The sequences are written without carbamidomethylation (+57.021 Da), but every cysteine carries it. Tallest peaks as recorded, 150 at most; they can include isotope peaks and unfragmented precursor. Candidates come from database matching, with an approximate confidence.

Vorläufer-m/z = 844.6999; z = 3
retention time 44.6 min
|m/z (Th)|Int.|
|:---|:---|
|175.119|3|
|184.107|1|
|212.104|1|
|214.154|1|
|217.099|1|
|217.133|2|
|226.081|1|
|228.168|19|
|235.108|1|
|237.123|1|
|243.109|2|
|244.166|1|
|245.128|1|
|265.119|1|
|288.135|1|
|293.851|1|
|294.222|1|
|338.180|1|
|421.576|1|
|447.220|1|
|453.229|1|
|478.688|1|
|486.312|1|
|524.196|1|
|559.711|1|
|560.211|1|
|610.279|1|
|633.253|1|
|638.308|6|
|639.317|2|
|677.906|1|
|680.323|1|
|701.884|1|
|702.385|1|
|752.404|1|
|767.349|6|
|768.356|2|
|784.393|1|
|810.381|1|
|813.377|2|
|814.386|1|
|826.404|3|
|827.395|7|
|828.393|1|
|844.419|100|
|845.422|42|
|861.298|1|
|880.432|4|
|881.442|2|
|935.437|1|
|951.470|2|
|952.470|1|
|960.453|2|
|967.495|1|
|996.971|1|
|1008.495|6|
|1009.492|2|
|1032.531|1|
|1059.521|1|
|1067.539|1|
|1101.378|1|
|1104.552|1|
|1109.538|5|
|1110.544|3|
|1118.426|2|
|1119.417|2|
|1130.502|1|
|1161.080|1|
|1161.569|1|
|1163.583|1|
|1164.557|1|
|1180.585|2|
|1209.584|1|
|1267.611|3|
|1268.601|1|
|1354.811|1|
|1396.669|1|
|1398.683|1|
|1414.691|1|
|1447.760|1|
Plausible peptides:
#1 NQGPCGSCWAFSATGALEGQMFR (99%)
Modified residues: only the fixed ones; Formula: C107H158N32O34S3; Monoisotopic mass: 2531.0780 Da; Mass error: -0.1 ppm; Share of listed intensity explained: 24%; Bonds covered: 13 of 22; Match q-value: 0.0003; Measured neutral mass: 2531.078 Da
Explained peaks:
y15-H2O++	827.395
y5	638.308
y6	767.349
y9	1008.495
y10	1109.538
y7	880.432
y1	175.119
y10 isotope	1110.544
y12	1267.611
y8	951.470
y9 isotope	1009.492
y7 isotope	881.442
b10	1118.426
y6 isotope	768.356
y5 isotope	639.317
b2	243.109
y11	1180.585
b2-NH3	226.081
b8	861.298
y8 isotope	952.470
y3	453.229
internal-FS-H2O	217.099
y13-H2O	1396.669
b10-NH3	1101.378
internal-FS	235.108
y13	1414.691

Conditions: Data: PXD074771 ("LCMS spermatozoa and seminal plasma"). The sample under study is from Equus caballus. Conditions of this sample: material: seminal plasma. The protein sample was treated with trypsin for digestion. These are HCD spectra acquired on Q Exactive HF.